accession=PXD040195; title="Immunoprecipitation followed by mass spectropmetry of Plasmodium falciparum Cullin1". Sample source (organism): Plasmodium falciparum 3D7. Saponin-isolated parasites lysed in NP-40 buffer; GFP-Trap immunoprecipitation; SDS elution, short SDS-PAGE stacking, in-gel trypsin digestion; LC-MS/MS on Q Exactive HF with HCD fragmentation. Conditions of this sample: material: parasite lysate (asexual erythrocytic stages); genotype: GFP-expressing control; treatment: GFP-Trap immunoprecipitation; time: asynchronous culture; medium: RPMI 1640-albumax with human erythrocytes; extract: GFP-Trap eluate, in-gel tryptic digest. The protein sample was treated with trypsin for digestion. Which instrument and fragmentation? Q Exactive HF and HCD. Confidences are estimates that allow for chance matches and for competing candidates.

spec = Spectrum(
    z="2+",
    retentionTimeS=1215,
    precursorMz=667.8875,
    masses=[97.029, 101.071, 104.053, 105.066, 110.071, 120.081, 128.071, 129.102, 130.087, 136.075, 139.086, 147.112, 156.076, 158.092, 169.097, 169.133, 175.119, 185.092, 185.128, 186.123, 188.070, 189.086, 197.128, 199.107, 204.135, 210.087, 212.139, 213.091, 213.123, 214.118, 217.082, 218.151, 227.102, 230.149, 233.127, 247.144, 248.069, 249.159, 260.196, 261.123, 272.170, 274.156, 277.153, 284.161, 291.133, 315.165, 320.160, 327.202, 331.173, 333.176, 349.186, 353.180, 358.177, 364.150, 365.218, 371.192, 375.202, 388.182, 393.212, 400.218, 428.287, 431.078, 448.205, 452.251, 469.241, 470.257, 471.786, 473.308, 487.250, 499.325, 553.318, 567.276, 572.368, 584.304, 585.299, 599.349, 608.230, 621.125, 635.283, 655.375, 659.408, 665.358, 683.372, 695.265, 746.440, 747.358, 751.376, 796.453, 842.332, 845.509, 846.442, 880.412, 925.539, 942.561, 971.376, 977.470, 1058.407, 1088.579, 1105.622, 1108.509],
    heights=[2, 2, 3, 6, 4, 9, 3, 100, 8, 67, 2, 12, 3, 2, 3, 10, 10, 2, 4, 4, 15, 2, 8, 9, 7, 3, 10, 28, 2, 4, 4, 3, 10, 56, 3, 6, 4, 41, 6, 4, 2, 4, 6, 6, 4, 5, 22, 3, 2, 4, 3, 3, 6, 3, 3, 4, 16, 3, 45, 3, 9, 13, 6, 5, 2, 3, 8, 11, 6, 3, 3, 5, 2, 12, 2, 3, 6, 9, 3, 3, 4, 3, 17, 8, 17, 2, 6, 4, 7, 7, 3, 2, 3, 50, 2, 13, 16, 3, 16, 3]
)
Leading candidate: TKYPVSSVNVIK
Certainty: 99%
Modified residues: none | Molecular formula: C61H103N15O18 | Theoretical neutral mass: 1333.7606 Da | Matched intensity: 51% | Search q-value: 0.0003 | Measured neutral mass: 1333.760 Da
Annotated peaks: y1-H2O (129.102); y1-NH3 (130.087); immonium Y (136.075); y1 (147.112); b2-H2O (212.139); b2-NH3 (213.123); b2 (230.149); y2 (260.196); internal-PVS (284.161); internal-NVI (327.202); a3 (365.218); internal-PVSS (371.192); b3-H2O (375.202); internal-SSVN (388.182); b3 (393.212); internal-SVNV (400.218); internal-PVSSV (470.257); y9 2+ (471.786); y4 (473.308); y10 2+ (553.318); internal-PVSSVN (584.304); y6 (659.408); y7 (746.440); y8 (845.509); y9-NH3 (925.539); y9 (942.561); y10 (1105.622)